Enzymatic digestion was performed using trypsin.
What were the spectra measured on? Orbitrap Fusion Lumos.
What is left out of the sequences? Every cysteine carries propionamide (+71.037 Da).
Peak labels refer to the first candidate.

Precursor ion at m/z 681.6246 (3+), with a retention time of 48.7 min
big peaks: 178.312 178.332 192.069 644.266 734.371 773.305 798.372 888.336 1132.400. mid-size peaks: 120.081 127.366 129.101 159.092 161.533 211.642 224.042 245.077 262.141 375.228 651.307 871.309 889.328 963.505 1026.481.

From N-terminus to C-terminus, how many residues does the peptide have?
16 amino acid residues.

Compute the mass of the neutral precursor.
2041.852 Da = 3 × (m/z − 1.00728).

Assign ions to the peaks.
262.141 y2
375.228 y3
651.307 y5
798.372 y6
1026.481 y8
644.266 b5
773.305 b6
888.336 b7
1132.400 b9
129.101 y1-H2O
734.371 y6-CH4SO
871.309 b7-NH3
245.077 internal DE
120.081 imm(F)

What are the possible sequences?
REENDEDEDLFEM[+15.9949]IDK
Probability correct: 0.99
Could also be: -